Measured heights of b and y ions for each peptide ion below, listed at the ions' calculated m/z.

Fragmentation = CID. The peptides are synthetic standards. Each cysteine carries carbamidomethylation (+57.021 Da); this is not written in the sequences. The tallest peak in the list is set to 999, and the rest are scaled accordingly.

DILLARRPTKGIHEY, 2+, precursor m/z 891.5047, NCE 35
311.124 4 y2
342.202 24 b3
424.219 1 y7(2+)
448.183 45 y3
455.286 16 b4
468.293 2 b8(2+)
472.745 1 y8(2+)
526.324 8 b5
561.267 11 y4
582.864 35 b10(2+)
611.375 8 b11(2+)
618.288 51 y5
628.847 12 y10(2+)
664.365 19 y11(2+)
667.917 41 b12(2+)
682.425 47 b6
720.907 31 y12(2+)
736.446 135 b13(2+)
746.383 37 y6
777.449 36 y13(2+)
800.968 522 b14(2+)
833.991 999 y14(2+)
838.526 97 b7
847.431 39 y7
935.578 3 b8
944.484 87 y8
1036.626 8 b9
1100.585 64 y9
1164.721 36 b10
1221.743 5 b11
1256.686 4 y10
1327.723 7 y11
1334.827 7 b12
1440.807 2 y12
1471.886 3 b13

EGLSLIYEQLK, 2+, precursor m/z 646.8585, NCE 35
187.071 9 b2
260.197 14 y2
300.155 22 b3
387.187 38 b4
388.255 36 y3
397.226 6 y6(2+)
453.768 7 y7(2+)
497.284 25 y8(2+)
500.271 114 b5
517.298 135 y4
553.826 57 y9(2+)
582.337 34 y10(2+)
613.356 93 b6
680.361 688 y5
776.419 33 b7
793.445 999 y6
905.461 17 b8
906.529 186 y7
993.562 133 y8
1033.520 15 b9
1106.646 8 y9
1146.604 31 b10
1163.667 2 y10

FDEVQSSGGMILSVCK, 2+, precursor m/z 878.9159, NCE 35
263.103 14 b2
307.143 64 y2
392.145 74 b3
406.212 199 y3
454.241 138 y8(2+)
491.214 60 b4
493.244 156 y4
606.328 150 y5
619.272 398 b5
633.813 264 y12(2+)
683.347 80 y13(2+)
706.304 244 b6
719.412 92 y6
793.336 193 b7
850.358 999 b8
850.453 999 y7
907.379 80 b9
907.474 80 y8
964.495 89 y9
1038.420 65 b10
1051.527 261 y10
1138.559 754 y11
1151.504 115 b11
1264.588 126 b12
1266.618 630 y12
1351.620 95 b13
1365.687 19 y13
1450.688 34 b14
1494.729 48 y14
1609.756 138 y15
1610.719 182 b15

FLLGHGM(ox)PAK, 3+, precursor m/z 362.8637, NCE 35
147.113 4 y1
158.105 1 y3(2+)
218.150 1 y2
231.623 1 y4(2+)
261.160 128 b2
284.666 6 b5(2+)
315.203 6 y3
328.663 68 y6(2+)
357.174 16 y7(2+)
374.244 4 b3
386.694 2 b7(2+)
413.716 999 y8(2+)
431.265 3 b4
435.221 1 b8(2+)
462.238 1 y4
470.258 107 y9(2+)
470.739 63 b9(2+)
519.260 18 y5
568.324 1 b5
625.346 1 b6
656.318 2 y6
713.340 2 y7
772.381 1 b7

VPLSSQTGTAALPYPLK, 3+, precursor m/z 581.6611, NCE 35
197.128 7 b2
260.197 5 y2
260.660 5 y4(2+)
309.186 107 y5(2+)
310.213 49 b3
357.250 56 y3
365.729 92 y6(2+)
397.245 21 b4
401.247 72 y7(2+)
436.766 36 y8(2+)
484.277 17 b5
487.289 9 y9(2+)
520.313 38 y4
566.324 77 y11(2+)
612.335 26 b6
617.366 999 y5
630.353 23 y12(2+)
713.383 15 b7
717.385 17 y14(2+)
730.450 183 y6
801.487 144 y7
822.454 13 y16(2+)
871.452 19 b9
872.524 24 y8
942.489 14 b10
973.572 3 y9
1013.526 26 b11
1126.610 6 b12

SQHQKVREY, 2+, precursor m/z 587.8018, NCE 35
182.081 3 y1
216.098 35 b2
305.159 2 b5(2+)
311.124 5 y2
353.157 101 b3
411.727 15 y6(2+)
432.744 168 b7(2+)
467.225 301 y3
480.257 999 y7(2+)
481.215 131 b4
497.265 243 b8(2+)
544.286 61 y8(2+)
566.293 981 y4
609.310 37 b5
694.388 281 y5
708.379 67 b6
822.447 281 y6
864.480 13 b7
959.506 147 y7
993.522 2 b8

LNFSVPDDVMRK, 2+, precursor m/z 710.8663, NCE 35
228.134 33 b2
303.214 7 y2
375.203 33 b3
382.192 4 y6(2+)
430.718 76 y7(2+)
434.254 21 y3
462.235 21 b4
480.253 9 y8(2+)
523.769 14 y9(2+)
533.323 106 y4
561.303 97 b5
597.303 157 y10(2+)
637.814 12 b11(2+)
648.350 100 y5
654.324 40 y11(2+)
658.356 7 b6
763.377 16 y6
773.383 11 b7
860.429 999 y7
888.410 13 b8
959.498 82 y8
987.478 2 b9
1046.530 99 y9
1118.519 1 b10
1193.598 43 y10
1274.620 18 b11
1307.641 1 y11

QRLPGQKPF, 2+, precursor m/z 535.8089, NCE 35
166.086 25 y1
248.156 3 b4(2+)
260.150 1 y4(2+)
263.139 801 y2
285.167 65 b2
288.661 5 y5(2+)
337.187 8 y6(2+)
340.696 6 b6(2+)
391.234 104 y3
393.729 9 y7(2+)
398.251 118 b3
404.743 45 b7(2+)
453.269 386 b8(2+)
519.293 90 y4
552.325 25 b5
576.314 15 y5
673.367 117 y6
680.384 252 b6
786.451 53 y7
808.479 999 b7
905.532 30 b8
942.552 2 y8